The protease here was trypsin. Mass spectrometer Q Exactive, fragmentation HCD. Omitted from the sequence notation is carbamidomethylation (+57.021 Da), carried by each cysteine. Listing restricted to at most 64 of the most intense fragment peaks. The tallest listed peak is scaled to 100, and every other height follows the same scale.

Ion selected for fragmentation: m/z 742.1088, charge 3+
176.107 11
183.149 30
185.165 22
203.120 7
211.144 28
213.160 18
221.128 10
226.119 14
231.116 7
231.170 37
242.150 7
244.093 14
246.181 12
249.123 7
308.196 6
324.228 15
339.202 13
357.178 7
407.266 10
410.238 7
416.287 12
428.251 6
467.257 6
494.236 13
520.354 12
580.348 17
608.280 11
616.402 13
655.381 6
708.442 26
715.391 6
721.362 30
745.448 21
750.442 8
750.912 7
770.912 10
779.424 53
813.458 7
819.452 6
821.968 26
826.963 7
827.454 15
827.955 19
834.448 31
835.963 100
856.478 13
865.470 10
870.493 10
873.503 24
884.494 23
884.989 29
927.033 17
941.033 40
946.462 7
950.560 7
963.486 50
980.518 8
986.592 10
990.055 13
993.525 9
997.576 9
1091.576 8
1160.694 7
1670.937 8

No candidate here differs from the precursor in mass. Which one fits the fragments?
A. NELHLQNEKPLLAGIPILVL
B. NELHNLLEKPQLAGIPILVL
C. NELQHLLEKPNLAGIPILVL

NELHNLLEKPQLAGIPILVL, labeled B.

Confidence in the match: 99%
Fragment matches: 231.170 y2; 244.093 b2; 357.178 b3; 494.236 b4; 608.280 b5; 721.362 b6; 834.448 b7; 963.486 b8; 1091.576 b9; 715.391 b12++; 750.912 b13++; 779.424 b14++; 1670.937 b15; 835.963 b15++; 884.494 b16++; 941.033 b17++; 997.576 b18++; 213.160 y2-H2O; 946.462 b8-NH3; 770.912 b14-NH3++; 826.963 b15-H2O++; 827.454 b15-NH3++; 183.149 internal-IP-CO; 211.144 internal-IP; 226.119 internal-PQ; 242.150 internal-QL; 324.228 internal-IPI; 339.202 internal-PQL; 410.238 internal-PQLA; 580.348 internal-PQLAGI; 827.955 b15-NH3++ iso1; 884.989 b16++ iso1